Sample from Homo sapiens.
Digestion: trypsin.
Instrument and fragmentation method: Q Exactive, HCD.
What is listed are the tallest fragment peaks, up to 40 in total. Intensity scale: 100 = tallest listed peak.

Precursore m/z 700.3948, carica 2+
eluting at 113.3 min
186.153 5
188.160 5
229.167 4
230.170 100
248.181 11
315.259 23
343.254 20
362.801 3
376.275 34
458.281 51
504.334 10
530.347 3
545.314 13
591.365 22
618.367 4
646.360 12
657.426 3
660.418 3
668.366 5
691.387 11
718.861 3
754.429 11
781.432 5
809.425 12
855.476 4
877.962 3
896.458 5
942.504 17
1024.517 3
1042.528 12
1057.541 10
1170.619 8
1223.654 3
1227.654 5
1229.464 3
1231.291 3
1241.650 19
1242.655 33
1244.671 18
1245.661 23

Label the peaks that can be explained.
y1 +K[TMT6plex] 376.275, y2 +Q 504.334, y3 +S 591.365, y4 +Y 754.429, y5 +T 855.476, y6 +S 942.504, y7 +D 1057.541, b1 +[TMT6plex]-L 343.254, b2 +D 458.281, b3 +S 545.314, b4 +T 646.360, b5 +Y 809.425, b6 +S 896.458, b7 +Q 1024.517, a1 315.259, a4 618.367, a5 781.432, parent-H2O^2 691.387, cleaved tag 230.170

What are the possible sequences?
[TMT6plex]-LDSTYSQK[TMT6plex] [99%]